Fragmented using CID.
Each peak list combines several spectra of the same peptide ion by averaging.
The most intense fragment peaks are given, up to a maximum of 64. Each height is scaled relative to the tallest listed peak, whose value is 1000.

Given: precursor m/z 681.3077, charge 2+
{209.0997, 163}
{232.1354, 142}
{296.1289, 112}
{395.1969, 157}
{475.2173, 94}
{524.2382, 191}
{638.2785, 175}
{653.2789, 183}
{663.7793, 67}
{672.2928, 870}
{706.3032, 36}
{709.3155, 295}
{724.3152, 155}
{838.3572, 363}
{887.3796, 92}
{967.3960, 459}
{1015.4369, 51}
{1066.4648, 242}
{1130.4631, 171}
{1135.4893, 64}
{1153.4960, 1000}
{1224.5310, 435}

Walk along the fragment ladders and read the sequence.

The precursor, m/z 681.3077 with charge state 2+, has neutral mass 1360.601 Da.

y ions in order from the C-terminus, measured from water plus a proton (19.018):
y2 232.1354: +213.1176 = a gap, perhaps G + R, or N + V
y4 475.2173: +243.0819 = a gap, perhaps D + Q, or E + N, or G + W
y5 638.2785: +163.0612 = Y
y6 709.3155: +71.0370 = A
y7 838.3572: +129.0417 = E
y8 967.3960: +129.0388 = E
y9 1066.4648: +99.0688 = V
y10 1153.4960: +87.0312 = S
y11 1224.5310: +71.0350 = A
Interval from the last y ion to the full peptide (MH+): 137.08 = H

Series: b; read from: N-terminus; start: a proton (1.007):
b2 209.0997: +208.0924 = a gap, perhaps A + H
b3 296.1289: +87.0292 = S
b4 395.1969: +99.0680 = V
b5 524.2382: +129.0413 = E
b6 653.2789: +129.0407 = E
b7 724.3152: +71.0363 = A
b8 887.3796: +163.0644 = Y
b9 1015.4369: +128.0573 = Q
b10 1130.4631: +115.0262 = D
Subtracting water and the last b ion from MH+: 213.13 = a gap, perhaps G + R

From these steps alone: HASVEEAYQD[gap 213.1176].

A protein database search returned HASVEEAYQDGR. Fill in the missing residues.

213.1176 = GR (calculated 213.123)
Calculated mass 1360.601 Da; observed 1360.601 Da.

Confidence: secure
What each peak is: b2 (209.10); y2 (232.14); b3 (296.13); b4 (395.20); y4 (475.22); b5 (524.24); y5 (638.28); b6 (653.28); parent-H2O(2+) (672.29); b7-H2O (706.30); y6 (709.32); b7 (724.32); y7 (838.36); b8 (887.38); y8 (967.40); b9 (1015.44); y9 (1066.46); b10 (1130.46); y10-H2O (1135.49); y10 (1153.50); y11 (1224.53)